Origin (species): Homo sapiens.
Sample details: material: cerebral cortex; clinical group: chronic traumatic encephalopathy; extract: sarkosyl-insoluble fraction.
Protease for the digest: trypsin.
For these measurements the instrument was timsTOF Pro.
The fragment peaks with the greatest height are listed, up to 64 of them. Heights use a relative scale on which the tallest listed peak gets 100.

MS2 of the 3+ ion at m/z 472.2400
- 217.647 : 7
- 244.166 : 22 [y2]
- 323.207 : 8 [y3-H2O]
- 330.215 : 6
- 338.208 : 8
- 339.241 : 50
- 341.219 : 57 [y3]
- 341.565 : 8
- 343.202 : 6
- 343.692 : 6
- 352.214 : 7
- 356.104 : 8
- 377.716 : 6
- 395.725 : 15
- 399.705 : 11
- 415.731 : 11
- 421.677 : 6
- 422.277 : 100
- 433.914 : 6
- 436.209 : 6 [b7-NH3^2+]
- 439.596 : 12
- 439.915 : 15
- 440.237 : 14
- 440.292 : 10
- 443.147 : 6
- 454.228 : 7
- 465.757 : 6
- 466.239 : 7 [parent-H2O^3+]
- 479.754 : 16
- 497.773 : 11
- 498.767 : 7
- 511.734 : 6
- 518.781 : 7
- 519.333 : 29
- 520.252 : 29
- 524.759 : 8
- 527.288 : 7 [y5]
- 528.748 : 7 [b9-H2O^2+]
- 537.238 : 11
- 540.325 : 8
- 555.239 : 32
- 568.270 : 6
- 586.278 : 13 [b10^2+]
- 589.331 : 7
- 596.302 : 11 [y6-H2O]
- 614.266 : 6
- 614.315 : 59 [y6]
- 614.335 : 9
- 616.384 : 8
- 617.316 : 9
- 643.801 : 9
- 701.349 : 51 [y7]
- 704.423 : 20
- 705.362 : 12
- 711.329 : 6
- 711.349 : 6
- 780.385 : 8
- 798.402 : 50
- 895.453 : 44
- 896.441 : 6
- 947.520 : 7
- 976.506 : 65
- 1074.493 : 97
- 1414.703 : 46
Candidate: RQRVC[Propionamide]SSEGPPK
Probability correct: 90%
PTMs: propionamide on C5
Calculated mass: 1413.7147 Da
Mass error: -11.7 ppm
Explained intensity: 21%
Backbone bonds with an ion: 5 of 11
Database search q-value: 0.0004